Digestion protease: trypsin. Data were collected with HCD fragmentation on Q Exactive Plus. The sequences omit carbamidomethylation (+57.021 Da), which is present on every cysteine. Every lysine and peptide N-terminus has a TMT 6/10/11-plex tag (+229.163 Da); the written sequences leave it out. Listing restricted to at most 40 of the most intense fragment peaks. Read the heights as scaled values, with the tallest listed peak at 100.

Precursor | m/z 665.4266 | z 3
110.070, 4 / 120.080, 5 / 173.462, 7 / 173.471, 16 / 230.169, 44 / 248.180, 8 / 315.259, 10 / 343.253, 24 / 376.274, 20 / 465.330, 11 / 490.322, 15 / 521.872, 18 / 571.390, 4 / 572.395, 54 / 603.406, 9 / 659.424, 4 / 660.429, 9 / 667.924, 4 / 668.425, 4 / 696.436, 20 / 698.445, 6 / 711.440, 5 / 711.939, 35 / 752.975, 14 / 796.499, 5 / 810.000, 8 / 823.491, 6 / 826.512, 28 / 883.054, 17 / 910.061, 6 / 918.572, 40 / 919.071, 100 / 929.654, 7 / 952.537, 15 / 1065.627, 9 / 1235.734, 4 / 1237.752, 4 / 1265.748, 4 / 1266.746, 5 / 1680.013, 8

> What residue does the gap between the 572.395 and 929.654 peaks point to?
For a gap of 357.259, the match is lysine (K) with a TMT 6/10/11-plex tag, with residue mass 357.258.

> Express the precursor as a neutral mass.
1993.258 Da, where the mass equals 3 times (m/z − 1.00728).

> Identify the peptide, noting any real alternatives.
LFLGYEIKPVK
Certainty: 99%

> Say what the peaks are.
y3	572.395
intact tag	230.169
b8++	711.939
y10++	826.512
b1	343.253
y8++	696.436
y1	376.274
y5++	521.872
b6	952.537
b2	490.322
y9++	752.975
y4++	465.330
a1	315.259
b3	603.406
b4	660.429
b10++	810.000
y4	929.654
b5	823.491
Imm-F	120.080
y7++ M+1	668.425
parent-H2O+++	659.424
y7++	667.924

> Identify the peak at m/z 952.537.
At m/z 952.537: b6, corresponding to the first 6 residues (LFLGYE), charge 1+.